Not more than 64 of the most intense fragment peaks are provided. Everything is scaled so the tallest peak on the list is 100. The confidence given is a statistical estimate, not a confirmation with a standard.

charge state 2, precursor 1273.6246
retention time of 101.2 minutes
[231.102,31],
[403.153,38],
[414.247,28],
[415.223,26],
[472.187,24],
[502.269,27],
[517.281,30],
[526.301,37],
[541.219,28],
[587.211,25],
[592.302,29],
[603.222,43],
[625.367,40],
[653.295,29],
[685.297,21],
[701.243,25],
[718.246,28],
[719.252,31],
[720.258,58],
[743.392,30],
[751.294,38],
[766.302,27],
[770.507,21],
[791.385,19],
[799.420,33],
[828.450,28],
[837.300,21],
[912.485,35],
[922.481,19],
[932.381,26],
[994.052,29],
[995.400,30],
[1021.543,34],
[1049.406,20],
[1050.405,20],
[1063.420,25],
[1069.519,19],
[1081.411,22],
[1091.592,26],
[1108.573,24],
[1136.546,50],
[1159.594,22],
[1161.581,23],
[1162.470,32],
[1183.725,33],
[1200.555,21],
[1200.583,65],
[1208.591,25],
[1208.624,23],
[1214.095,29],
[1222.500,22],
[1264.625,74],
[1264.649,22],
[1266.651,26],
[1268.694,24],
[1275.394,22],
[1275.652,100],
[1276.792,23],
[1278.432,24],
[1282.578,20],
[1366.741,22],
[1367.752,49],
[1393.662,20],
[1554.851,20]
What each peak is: 1264.625 is precursor-H2O^2, 1200.583 is b20^2, 603.222 is b5, 625.367 is y5, 403.153 is b3, 526.301 is y4, 912.485 is y7, 799.420 is y6, 1162.470 is b10-H2O, 718.246 is b6, 1063.420 is b9-H2O, 587.211 is internal PC(+71.04)AED, 472.187 is internal PC(+71.04)AE, 1159.594 is y19^2, 1366.741 is y11
Top hit: MPC(+71.04)AEDYLSVVLNQLC(+71.04)VLHEK
Confidence: confident
Mods: propionamide on C3 and propionamide on C16 | Precursor mass error: -1.3 ppm | Matched intensity: 28% | Backbone bonds with an ion: 10 of 20 | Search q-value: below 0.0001 | Observed mass: 2545.235 Da | Order taken from the database: M1-P2, A4-E5, Y7-V10, V11-Q14, L18-E20

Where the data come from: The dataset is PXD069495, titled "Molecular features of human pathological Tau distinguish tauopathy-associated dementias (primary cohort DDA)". In terms of species, the sample is from Homo sapiens. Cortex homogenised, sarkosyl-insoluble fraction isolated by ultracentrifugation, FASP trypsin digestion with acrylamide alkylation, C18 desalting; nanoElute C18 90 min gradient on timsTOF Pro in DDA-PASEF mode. The sample: material: cerebral cortex; clinical group: chronic traumatic encephalopathy; extract: sarkosyl-insoluble fraction. The peptides come from proteins digested with trypsin. Analysis was carried out on timsTOF Pro.